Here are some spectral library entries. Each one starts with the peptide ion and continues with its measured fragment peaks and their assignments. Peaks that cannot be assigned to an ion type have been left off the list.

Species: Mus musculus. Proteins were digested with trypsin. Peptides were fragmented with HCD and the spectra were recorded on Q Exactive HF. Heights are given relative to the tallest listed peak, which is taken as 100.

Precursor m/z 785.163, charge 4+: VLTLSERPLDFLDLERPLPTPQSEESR
120.080 19 imm. F
175.118 11 y1
185.164 100 a2
187.143 19 int(LT-CO)
213.159 53 b2
215.138 17 int(LT)
226.118 7 int(PQ)
262.150 28 y2
296.196 12 b3-H2O
314.206 14 b3
391.193 8 y3
416.691 20 y7^2
607.263 19 y5
735.318 9 y6
819.921 34 y14^2
832.373 29 y7
875.442 7 y22^3
877.435 22 y15^2
904.460 31 y23^3
933.982 7 y16^2
942.152 27 y24^3
975.829 90 y25^3
1007.510 26 y17^2
1013.530 15 y26^3
1030.473 11 y9
1153.643 8 b20^2
1170.092 9 y20^2
1240.609 15 y11
Confidence: 99%

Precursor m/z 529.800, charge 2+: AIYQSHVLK
129.102 27 y1-H2O
130.086 16 y1-NH3
136.075 93 imm. Y
147.112 26 y1
157.133 100 a2
185.128 33 b2
260.196 21 y2
324.164 14 int(SHV)
516.214 13 int(YQSH)
583.351 21 y5
711.417 13 y6
874.473 37 y7
Confidence: 99%

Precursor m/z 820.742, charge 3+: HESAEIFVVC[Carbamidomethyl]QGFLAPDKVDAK
120.081 100 imm. F
129.102 36 y1-H2O
130.086 17 y1-NH3
133.043 26 imm. C(cam)
147.112 35 y1
213.086 38 int(PD)
218.149 41 y2
233.164 18 int(IF-CO)
261.158 21 int(IF)
267.108 34 b2
289.094 22 int(C[Carbamidomethyl]Q)
341.181 24 int(PDK)
346.116 21 int(C[Carbamidomethyl]QG)
457.218 22 b8^2
554.218 27 b5
560.339 22 y5
626.311 28 int(PDKVDA)
667.301 61 b6
679.310 18 b12^2
772.418 77 y7
814.369 79 b7
843.452 55 y8
913.438 66 b8
956.538 29 y9
1012.505 46 b9
1160.632 35 y11
1448.717 17 y13
Confidence: 99%

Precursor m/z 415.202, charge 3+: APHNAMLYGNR
136.075 89 imm. Y
158.091 13 y1-NH3
175.118 47 y1
288.143 10 b3-H2O
323.143 13 int(HNA)
329.155 10 y3-NH3
346.181 78 y3
420.196 21 b4
491.237 18 b5
492.220 14 y4-NH3
509.244 100 y4
Confidence: 99%